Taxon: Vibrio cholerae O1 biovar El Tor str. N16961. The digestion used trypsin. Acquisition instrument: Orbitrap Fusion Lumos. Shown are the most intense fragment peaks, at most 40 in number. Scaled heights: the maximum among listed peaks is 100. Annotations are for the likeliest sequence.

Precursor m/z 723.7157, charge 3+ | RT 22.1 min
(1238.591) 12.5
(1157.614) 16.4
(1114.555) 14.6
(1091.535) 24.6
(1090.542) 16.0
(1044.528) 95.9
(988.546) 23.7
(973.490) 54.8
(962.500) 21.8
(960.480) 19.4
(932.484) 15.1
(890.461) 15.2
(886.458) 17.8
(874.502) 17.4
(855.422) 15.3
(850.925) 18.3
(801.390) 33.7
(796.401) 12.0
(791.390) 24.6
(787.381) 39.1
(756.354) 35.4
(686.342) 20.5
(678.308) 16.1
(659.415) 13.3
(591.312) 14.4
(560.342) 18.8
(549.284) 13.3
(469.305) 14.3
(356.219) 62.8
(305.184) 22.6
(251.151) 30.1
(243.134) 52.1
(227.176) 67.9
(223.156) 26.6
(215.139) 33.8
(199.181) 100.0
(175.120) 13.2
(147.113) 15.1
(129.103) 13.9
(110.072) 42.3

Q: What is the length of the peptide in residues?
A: Residues: 20.

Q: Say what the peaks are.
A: {"immonium H": 110.072, "y1": 175.120, "a2": 199.181, "int LT": 215.139, "b2": 227.176, "b3": 356.219, "b4": 469.305, "y4": 549.284, "y5": 686.342, "y15^2+": 801.390, "y16^2+": 850.925, "y7": 886.458, "y8": 973.490, "y9": 1044.528, "y10": 1157.614}

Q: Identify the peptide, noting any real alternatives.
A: LIELVGGESNIASVTHC(+57.02)LTR, 0.99
Apparently also in the isolation window: ELIEAVIATEDSR [z=2] - b2 243.134, y6 678.308, y7 791.390, y8 890.461, y10 1090.542